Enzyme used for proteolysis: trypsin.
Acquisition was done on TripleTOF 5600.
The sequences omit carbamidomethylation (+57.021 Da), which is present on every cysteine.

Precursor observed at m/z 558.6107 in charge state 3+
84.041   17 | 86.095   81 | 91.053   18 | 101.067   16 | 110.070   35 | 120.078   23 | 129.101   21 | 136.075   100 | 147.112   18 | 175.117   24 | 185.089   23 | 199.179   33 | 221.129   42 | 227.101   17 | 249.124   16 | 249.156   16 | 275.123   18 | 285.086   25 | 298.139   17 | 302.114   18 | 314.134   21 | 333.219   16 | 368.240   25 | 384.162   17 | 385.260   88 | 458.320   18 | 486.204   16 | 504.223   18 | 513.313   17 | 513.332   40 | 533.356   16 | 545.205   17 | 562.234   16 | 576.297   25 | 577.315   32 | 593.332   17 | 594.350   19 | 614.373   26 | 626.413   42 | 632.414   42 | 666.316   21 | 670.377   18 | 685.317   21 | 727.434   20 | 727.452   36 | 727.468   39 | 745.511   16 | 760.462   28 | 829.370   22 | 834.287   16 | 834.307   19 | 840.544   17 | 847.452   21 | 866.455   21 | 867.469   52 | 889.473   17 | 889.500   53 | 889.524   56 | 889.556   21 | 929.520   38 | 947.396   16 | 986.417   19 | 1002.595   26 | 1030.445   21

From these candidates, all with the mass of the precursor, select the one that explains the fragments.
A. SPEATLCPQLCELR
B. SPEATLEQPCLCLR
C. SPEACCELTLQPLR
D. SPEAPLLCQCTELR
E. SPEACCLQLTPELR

Answer C: SPEACCELTLQPLR. b and y ions with a match: 3 for A, 3 for B, 9 for C, 3 for D and 4 for E.

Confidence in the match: secure, 99%
Annotated peaks:
ion	m/z
y3	385.260
Imm-L/I	86.095
y6	727.452
y1	175.117
b2	185.089
b3	314.134
y4	513.313
y7	840.544
b5	545.205
b7	834.287